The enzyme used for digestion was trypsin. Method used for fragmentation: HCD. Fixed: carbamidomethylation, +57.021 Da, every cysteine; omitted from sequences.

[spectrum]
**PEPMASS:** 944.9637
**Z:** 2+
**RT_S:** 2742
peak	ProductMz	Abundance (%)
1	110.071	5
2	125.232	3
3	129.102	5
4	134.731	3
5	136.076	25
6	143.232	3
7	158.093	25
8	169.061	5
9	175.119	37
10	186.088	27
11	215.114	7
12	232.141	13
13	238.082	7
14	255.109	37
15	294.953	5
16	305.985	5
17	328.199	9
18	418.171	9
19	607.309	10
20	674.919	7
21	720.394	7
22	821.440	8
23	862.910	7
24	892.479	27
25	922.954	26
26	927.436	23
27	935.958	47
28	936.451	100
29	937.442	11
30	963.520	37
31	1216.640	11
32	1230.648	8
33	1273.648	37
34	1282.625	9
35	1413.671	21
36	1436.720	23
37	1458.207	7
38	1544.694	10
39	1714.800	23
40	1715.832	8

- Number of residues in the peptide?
  17 residues long.

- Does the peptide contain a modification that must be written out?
  No, none.

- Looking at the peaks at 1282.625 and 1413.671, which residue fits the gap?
  The spacing comes out at 131.046. That corresponds to methionine (M), residue mass 131.040.

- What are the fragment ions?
  - 175.119: y1 +R
- 232.141: y2 +G
- 607.309: y5 +MML
- 720.394: y6 +L
- 821.440: y7 +T
- 892.479: y8 +A
- 963.520: y9 +A
- 186.088: b2 +NA
- 1282.625: b12
- 1413.671: b13 +M
- 1544.694: b14 +M
- 1714.800: b16 +LG
- 215.114: y2-NH3
- 328.199: y3-NH3
- 1216.640: y11-NH3
- 1273.648: y12-NH3
- 1436.720: y13-NH3
- 169.061: b2-NH3
- 255.109: b3-H2O
- 418.171: b4-H2O
- 158.093: a2
- 935.958: precursor-H2O²⁺
- 936.451: precursor-NH3²⁺
- 136.076: imm. Y

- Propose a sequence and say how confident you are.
  NASYYGNRAATLMMLGR
Probability: 99%

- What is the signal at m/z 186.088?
  You are looking at b2 at m/z 186.088, which corresponds to the first 2 residues (NA), charge 1+.